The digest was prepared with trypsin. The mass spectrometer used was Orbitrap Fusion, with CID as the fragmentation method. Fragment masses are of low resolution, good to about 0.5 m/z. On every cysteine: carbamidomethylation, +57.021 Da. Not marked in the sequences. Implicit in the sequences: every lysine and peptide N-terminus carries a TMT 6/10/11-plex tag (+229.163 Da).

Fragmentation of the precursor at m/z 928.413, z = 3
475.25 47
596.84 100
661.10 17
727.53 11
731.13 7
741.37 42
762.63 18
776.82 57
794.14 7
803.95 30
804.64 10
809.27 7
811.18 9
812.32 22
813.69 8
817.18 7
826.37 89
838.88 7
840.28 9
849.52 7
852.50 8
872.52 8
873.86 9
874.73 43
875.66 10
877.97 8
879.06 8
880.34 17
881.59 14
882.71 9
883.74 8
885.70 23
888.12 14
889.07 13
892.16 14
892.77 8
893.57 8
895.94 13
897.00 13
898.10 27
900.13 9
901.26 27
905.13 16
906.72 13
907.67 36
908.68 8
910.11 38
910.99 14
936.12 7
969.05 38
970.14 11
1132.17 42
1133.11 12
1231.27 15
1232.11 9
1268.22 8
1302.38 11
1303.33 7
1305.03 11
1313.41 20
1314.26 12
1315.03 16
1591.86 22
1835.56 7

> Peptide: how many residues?
Peptide length = 19 residues.

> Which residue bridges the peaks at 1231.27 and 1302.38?
gap=71.11; residue=alanine (A); residue mass=71.04

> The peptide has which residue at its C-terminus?
Arginine (R)

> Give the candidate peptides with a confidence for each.
SCKDQDECAVYGTCSQTCR (0.99)

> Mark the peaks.
| m/z | ion |
|---|---|
| 811.18 | y6 |
| 969.05 | y8 +GT |
| 1132.17 | y9 +Y |
| 1231.27 | y10 +V |
| 1302.38 | y11 +A |
| 475.25 | b4^2 |
| 596.84 | b6^2 +QD |
| 661.10 | b7^2 +E |
| 741.37 | b8^2 +C |
| 776.82 | b9^2 +A |
| 826.37 | b10^2 +V |
| 907.67 | b11^2 +Y |
| 936.12 | b12^2 +G |
| 1305.03 | b18^2 |
| 794.14 | y6-NH3 |
| 970.14 | y8+i |
| 1133.11 | y9+i |
| 1232.11 | y10+i |

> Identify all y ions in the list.
y6, y8, y9, y10 and y11.